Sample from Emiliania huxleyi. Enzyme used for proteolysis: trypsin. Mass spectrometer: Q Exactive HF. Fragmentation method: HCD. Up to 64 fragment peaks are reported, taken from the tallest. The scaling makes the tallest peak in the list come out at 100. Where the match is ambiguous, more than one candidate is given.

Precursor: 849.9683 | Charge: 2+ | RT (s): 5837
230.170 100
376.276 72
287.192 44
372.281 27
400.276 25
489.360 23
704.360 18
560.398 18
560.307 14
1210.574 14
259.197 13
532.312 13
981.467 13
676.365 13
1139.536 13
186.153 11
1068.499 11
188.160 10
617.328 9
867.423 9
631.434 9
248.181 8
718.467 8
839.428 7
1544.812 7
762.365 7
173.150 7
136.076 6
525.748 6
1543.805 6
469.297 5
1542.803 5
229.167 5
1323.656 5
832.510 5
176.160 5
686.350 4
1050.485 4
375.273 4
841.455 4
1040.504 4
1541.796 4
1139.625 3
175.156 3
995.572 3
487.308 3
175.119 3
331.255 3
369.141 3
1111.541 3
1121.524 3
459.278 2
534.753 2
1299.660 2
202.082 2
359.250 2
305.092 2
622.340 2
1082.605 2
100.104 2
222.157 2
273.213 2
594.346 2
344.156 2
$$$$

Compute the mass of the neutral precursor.
Subtract 1.00728 from the m/z and multiply the result by 2: 1697.922 Da.

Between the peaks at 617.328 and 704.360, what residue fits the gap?
Taking the difference yields 87.032, in agreement with serine (S), residue mass 87.032.

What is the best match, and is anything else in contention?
{"[+229.1629]-GLC[+57.0215]GSYNSAAIK[+229.1629]": "99%"}

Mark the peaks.
136.076 (imm(Y)), 202.082 (int NS), 230.170 (tag ion), 259.197 (a1), 287.192 (b1), 305.092 (int C[+57.0215]GS), 344.156 (int NSAA), 359.250 (y1-NH3), 372.281 (a2), 376.276 (y1), 400.276 (b2), 489.360 (y2), 532.312 (a3), 560.307 (b3), 560.398 (y3), 617.328 (b4), 631.434 (y4), 676.365 (a5), 686.350 (b5-H2O), 704.360 (b5), 718.467 (y5), 832.510 (y6), 839.428 (a6), 841.455 (parent-NH3²⁺), 867.423 (b6), 981.467 (b7), 995.572 (y7), 1040.504 (a8), 1050.485 (b8-H2O), 1068.499 (b8), 1082.605 (y8), 1111.541 (a9), 1121.524 (b9-H2O), 1139.536 (b9), 1139.625 (y9), 1210.574 (b10), 1299.660 (y10), 1323.656 (b11)